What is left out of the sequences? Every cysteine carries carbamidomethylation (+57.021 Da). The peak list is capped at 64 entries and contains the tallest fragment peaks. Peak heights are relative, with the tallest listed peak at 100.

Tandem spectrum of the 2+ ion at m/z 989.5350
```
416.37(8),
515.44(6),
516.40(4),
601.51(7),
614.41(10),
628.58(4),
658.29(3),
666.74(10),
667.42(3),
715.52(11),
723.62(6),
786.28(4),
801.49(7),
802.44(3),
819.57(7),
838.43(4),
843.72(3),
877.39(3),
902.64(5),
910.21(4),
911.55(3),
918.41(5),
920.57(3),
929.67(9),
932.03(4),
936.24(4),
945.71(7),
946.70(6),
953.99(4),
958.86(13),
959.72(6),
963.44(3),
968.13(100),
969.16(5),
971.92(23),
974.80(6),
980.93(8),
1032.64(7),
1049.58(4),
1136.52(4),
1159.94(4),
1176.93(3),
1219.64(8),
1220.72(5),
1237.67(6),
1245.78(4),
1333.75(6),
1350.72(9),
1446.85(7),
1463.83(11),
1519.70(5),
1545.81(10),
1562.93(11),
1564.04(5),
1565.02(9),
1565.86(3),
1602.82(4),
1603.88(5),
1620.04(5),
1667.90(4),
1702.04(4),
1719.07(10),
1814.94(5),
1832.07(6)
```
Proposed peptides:
- [+43.0058]-VRDGYGQTESTLLVGVLK 0.80
Precursor neutral mass: 1977.055 Da
Assigned peaks:
416.37 → y4
515.44 → y5
628.58 → y6
929.67 → y9
1159.94 → y11
1565.02 → y15
819.57 → b7
920.57 → b8
1049.58 → b9
1136.52 → b10
1237.67 → b11
1350.72 → b12
1463.83 → b13
1562.93 → b14
1620.04 → b15
1719.07 → b16
1832.07 → b17
723.62 → y7-H2O
801.49 → b7-H2O
902.64 → b8-H2O
1032.64 → b9-NH3
1219.64 → b11-H2O
1333.75 → b12-NH3
1446.85 → b13-NH3
1545.81 → b14-NH3
1602.82 → b15-NH3
1702.04 → b16-NH3
980.93 → precursor-H2O^2
1564.04 → b14 isotope
1565.86 → y15 isotope
1603.88 → b15-NH3 isotope

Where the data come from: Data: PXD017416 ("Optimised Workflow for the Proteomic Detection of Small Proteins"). The sample originates from Bacillus subtilis subsp. subtilis str. 168. Recorded for this sample: strain: 168 trp+; material: cells; extract: Lys-C digest; method: LTQ Orbitrap Elite, CID. Fragmentation by CID. Fragment masses are of low resolution, good to about 0.5 m/z.